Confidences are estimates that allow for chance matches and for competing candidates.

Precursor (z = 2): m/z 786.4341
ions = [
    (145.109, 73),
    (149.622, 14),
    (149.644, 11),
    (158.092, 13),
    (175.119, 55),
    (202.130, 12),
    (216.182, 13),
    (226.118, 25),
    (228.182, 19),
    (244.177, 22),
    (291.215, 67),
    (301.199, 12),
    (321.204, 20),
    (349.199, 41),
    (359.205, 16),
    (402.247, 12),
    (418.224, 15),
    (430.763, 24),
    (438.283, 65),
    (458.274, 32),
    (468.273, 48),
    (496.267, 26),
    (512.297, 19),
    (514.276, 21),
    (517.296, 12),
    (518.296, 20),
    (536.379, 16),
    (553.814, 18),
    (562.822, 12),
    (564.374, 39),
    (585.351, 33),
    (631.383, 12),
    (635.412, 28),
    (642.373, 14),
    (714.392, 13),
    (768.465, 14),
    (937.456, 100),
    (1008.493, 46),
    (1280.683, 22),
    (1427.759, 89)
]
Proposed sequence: [iTRAQ4plex]-FK[iTRAQ4plex]APQYTMAAR
Estimated probability: 99%
Monoisotopic mass: 1570.8534 Da | Mass error: +0.2 ppm | Intensity explained: 40% | Bonds covered: 7 of 10 | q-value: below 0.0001 | Source protein: Ciliary microtubule associated protein 1A (Cimap1a, Q920N1) | Species: Mus musculus | Neutral mass: 1570.854 Da
Annotation:
937.46,y8
145.11,intact tag
175.12,y1
1008.49,y9
564.37,b2
635.41,b3
430.76,b5^2
1280.68,y10
512.30,b6^2
553.81,b7-H2O^2
536.38,a2
158.09,y1-NH3
562.82,b7^2

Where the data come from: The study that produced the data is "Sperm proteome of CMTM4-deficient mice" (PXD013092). Sample organism: Mus musculus. Experimental condition: material: sperm; itraq mix: Cmtm4 knockout and wild type. Proteolytic enzyme: trypsin. The instrument was Q Exactive.